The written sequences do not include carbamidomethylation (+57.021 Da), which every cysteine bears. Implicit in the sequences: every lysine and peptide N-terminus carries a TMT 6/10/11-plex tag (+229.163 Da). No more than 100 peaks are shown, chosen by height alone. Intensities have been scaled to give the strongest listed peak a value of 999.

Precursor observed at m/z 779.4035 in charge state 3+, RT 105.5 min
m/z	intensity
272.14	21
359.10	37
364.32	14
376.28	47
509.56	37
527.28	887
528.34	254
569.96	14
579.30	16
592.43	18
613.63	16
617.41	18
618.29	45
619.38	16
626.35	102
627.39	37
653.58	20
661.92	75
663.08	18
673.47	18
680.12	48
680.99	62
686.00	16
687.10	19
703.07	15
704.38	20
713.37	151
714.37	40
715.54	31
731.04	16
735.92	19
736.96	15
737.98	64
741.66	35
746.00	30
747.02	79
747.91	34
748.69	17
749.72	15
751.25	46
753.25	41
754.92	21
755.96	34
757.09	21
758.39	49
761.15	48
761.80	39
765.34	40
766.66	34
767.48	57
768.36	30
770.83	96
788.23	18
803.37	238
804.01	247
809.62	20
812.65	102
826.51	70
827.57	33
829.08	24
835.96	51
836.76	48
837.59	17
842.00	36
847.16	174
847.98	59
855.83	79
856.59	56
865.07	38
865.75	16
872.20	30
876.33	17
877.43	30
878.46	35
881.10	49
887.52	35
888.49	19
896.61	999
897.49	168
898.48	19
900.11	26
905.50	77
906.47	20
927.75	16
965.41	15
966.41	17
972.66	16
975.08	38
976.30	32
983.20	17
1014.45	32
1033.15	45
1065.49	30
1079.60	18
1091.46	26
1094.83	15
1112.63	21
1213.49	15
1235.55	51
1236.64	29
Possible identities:
1. TSASEGNPYVSSTLSVPASPR, probability 0.99
Modifications: only the fixed ones
Elemental formula: C97[13C]4H163N26[15N]O36
Monoisotopic mass: 2335.1859 Da
Precursor error: +1.2 ppm
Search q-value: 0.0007
Source protein: Pleckstrin homology-like domain family B member 2 (PHLDB2, Q86SQ0)
Protein positions: 316-336
Species: Homo sapiens
Neutral mass: 2335.189 Da
Order not fixed by the main ion series: T1-S4, E5-V10, S12-T13, P17-A18, P20-R21
Peak labels:
- 272.14: y2
- 359.10: y3
- 527.28: y5
- 528.34: y5 iso1
- 618.29: b10^2+
- 626.35: y6
- 627.39: y6 iso1
- 713.37: y7
- 714.37: y7 iso1
- 803.37: b14-18^2+
- 812.65: b14^2+
- 826.51: y8
- 827.57: y8 iso1
- 847.16: b15-18^2+
- 881.10: y17^2+
- 896.61: b16-18^2+
- 905.50: b16^2+
- 1014.45: y10
- 1235.55: b10
- 1236.64: b10 iso1

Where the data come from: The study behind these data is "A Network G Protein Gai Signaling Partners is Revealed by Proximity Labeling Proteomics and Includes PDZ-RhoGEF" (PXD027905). organism=Homo sapiens. The enzyme used for digestion was trypsin. MS2 spectra: CID, acquired on Orbitrap Fusion. Fragment tolerance: 0.5 m/z.